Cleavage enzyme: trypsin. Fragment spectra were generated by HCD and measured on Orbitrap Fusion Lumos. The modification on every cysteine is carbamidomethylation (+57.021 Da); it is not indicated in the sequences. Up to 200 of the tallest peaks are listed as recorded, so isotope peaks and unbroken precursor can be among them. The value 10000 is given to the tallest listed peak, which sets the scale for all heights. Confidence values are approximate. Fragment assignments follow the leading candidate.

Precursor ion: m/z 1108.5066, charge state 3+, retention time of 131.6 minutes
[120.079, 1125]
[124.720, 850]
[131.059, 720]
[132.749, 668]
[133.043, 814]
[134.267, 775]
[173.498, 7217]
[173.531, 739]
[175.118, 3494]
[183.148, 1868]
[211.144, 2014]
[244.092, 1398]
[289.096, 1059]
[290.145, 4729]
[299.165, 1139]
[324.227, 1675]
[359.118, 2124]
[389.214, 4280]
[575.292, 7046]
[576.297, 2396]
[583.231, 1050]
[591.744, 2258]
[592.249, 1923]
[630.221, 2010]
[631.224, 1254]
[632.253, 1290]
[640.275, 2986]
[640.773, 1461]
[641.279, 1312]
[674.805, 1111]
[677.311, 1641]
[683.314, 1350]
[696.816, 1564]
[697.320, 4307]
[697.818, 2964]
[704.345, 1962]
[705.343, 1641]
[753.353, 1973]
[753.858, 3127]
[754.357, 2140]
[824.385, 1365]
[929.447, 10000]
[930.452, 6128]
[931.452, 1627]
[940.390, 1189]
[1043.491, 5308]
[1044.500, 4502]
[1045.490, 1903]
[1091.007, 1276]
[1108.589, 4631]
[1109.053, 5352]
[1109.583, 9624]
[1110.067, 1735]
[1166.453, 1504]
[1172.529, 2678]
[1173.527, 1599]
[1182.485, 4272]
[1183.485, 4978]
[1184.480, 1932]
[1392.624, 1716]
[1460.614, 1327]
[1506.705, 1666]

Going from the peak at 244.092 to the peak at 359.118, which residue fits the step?
The difference is 115.026, which corresponds to aspartate (D), residue mass 115.027.

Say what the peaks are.
m/z 929.447: y7
m/z 575.292: y4
m/z 930.452: y7 isotope
m/z 1043.491: y8
m/z 1183.485: b10 isotope
m/z 290.145: y2
m/z 1044.500: y8 isotope
m/z 389.214: y3
m/z 1182.485: b10
m/z 175.118: y1
m/z 753.858: b13++ isotope
m/z 640.275: b11++
m/z 1172.529: y9
m/z 576.297: y4 isotope
m/z 591.744: b10++
m/z 754.357: b13++ 2nd isotope
m/z 359.118: b3
m/z 211.144: int PL
m/z 753.353: b13++
m/z 704.345: y5
m/z 1184.480: b10 2nd isotope
m/z 592.249: b10++ isotope
m/z 183.148: int PL-CO
m/z 1392.624: b12
m/z 324.227: int PLL
m/z 705.343: y5 isotope
m/z 931.452: y7 2nd isotope
m/z 1173.527: y9 isotope
m/z 696.816: b12++
m/z 640.773: b11++ isotope
m/z 244.092: b2
m/z 1460.614: y11
m/z 641.279: b11++ 2nd isotope
m/z 940.390: b8
m/z 120.079: Imm-F
m/z 289.096: int CQ
m/z 583.231: b10-NH3++
m/z 133.043: Imm-C(cam)

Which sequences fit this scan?
1. DQDFPAHENQPLLLTSGCQENPQEWVDR, near certain

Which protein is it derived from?
Isoform 2 of Torsin-1A-interacting protein 1 (Tor1aip1, Q921T2-2), residues 260 to 287 (shared; other genes: 1).

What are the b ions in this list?
b2, b3, b8, b10, b11, b12 and b13.

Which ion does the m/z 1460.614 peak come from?
The identity of the m/z 1460.614 peak is y11: the last 11 residues (CQENPQEWVDR), charge 1+.

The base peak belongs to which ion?
The peak at m/z 929.447 is y7: the last 7 residues (PQEWVDR), charge 1+.